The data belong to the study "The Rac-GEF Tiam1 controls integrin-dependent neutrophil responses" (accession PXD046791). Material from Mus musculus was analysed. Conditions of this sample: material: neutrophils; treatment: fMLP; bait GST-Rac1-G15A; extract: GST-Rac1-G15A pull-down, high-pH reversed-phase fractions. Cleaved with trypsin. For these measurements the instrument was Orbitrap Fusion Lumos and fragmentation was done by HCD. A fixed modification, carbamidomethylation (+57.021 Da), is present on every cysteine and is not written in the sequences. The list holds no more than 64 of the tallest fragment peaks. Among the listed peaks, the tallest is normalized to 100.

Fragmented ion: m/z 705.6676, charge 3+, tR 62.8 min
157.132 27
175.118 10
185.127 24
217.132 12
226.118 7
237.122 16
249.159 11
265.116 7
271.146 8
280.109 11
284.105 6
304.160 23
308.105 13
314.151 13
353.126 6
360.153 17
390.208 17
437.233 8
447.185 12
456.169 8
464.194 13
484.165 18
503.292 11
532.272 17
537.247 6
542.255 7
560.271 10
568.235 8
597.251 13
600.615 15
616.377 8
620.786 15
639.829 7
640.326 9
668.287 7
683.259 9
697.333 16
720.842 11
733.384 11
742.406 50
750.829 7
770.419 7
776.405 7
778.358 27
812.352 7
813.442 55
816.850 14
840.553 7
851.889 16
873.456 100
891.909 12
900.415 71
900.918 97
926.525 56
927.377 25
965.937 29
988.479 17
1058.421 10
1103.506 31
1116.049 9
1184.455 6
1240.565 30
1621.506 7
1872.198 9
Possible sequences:
* ALMPFDSLHDDPCLLTNR	almost certain
Modifications: only the fixed ones | Elemental formula: C91H143N25O29S2 | Precursor mass error: -5.4 ppm | Share of listed intensity explained: 53% | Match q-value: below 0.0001 | Precursor neutral mass: 2113.981 Da | Stretches of unproven order: A1-L2, S7-L8, T16-N17
Ion assignments: 157.132: a2, 175.118: y1, 185.127: b2, 360.153: internal PFD, 390.208: y3, 437.233: y7^2, 447.185: internal PFDS, 503.292: y4, 560.271: internal PFDSL, 600.615: y15^3, 616.377: y5, 620.786: y10^2, 720.842: y12^2, 776.405: y6, 778.358: y13^2, 851.889: y14^2, 873.456: y7, 891.909: y15-NH3^2, 900.415: y15^2, 900.918: y15^2 13C, 965.937: y16^2, 988.479: y8, 1103.506: y9, 1240.565: y10